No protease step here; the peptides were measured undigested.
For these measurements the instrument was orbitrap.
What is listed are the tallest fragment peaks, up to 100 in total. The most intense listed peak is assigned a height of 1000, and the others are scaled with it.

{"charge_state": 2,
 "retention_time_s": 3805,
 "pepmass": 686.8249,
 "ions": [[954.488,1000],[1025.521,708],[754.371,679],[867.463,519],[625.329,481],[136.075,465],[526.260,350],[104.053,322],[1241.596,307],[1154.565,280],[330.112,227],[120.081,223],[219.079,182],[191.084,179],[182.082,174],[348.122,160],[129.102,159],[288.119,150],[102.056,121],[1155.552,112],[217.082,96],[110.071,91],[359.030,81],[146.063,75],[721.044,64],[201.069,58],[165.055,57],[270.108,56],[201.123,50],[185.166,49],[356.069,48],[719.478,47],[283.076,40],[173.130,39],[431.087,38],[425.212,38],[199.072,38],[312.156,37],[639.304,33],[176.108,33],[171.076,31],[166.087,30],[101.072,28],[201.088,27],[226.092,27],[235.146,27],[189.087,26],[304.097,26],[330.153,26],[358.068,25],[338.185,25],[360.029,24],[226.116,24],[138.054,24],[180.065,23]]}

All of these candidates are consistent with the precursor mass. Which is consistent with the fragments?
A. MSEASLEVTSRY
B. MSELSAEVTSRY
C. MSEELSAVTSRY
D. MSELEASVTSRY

Best fit: A

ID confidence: high
Annotated peaks: y1 182.082 | y2 338.185 | y3 425.212 | y4 526.260 | y5 625.329 | y6 754.371 | y7 867.463 | y8 954.488 | y9 1025.521 | y10 1154.565 | y11 1241.596 | b2 219.079 | b3 348.122 | b2-H2O 201.069 | b3-H2O 330.112 | a2 191.084 | internal TS-H2O 171.076 | internal SL-CO 173.130 | internal TS 189.087 | internal SE-H2O 199.072 | internal EA 201.088 | internal SL 201.123 | internal SE 217.082 | internal SEA-H2O 270.108 | internal SEA 288.119 | immonium E 102.056 | immonium M 104.053 | immonium Y 136.075